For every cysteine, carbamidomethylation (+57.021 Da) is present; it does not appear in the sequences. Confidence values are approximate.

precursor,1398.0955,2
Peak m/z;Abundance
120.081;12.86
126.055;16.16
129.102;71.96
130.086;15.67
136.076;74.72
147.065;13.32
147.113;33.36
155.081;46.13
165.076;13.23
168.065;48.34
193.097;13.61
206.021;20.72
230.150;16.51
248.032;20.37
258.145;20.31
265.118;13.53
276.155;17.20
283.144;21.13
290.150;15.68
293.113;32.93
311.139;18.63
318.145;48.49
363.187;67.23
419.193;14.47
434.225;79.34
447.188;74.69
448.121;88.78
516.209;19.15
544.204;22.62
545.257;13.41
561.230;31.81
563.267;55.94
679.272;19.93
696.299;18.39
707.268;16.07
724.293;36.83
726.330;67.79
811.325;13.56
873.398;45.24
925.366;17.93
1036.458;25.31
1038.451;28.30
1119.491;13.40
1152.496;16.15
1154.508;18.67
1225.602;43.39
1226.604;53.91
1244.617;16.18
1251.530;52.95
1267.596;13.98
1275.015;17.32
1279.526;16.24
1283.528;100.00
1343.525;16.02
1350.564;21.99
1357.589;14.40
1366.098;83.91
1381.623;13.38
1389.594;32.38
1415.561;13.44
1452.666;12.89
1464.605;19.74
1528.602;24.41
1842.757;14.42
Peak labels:
147.113  y1
276.155  y2
363.187  y3
434.225  y4
563.267  y5
726.330  y6
873.398  y7
1036.458  y8
1343.525  y10
1528.602  y12
1842.757  y15
1283.528  y21(2+)
230.150  b2
1154.508  b10
1267.596  b11
1452.666  b13
129.102  y1-H2O
130.086  y1-NH3
258.145  y2-H2O
545.257  y5-H2O
1119.491  y9-CH4SO
1279.526  y10-CH4SO
1350.564  y11-CH4SO
1464.605  y12-CH4SO
1275.015  y21-NH3(2+)
1251.530  b21-H2O(2+)
1366.098  precursor-CH4SO(2+)
1389.594  precursor-NH3(2+)
155.081  int(PG)
265.118  int(YE-CO)
283.144  int(YF-CO)
293.113  int(YE)
311.139  int(YF)
318.145  int(PGY)
447.188  int(PGYE)
561.230  int(PGYEN)
724.293  int(PGYENY)
120.081  F immonium
136.076  Y immonium
Candidate: TKPGYENYSNLNACM(+15.99)YFYEASEK - 0.99
Modified residues: oxidation on M15
Formula: C123H175N29O42S2
Calculated monoisotopic mass: 2794.1891 Da
Share of listed intensity explained: 70%
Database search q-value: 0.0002
Observed mass: 2794.176 Da
Order not shown by the fragments: T1-K2, P3-Y8, S9-N10, N12-A13, C14-M15

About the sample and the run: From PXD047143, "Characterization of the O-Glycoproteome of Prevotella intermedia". Origin (species): Prevotella intermedia ATCC 25611 = DSM 20706. The sample: strain: ATCC 25611. Enzyme: trypsin. These spectra were measured on Orbitrap Fusion Lumos.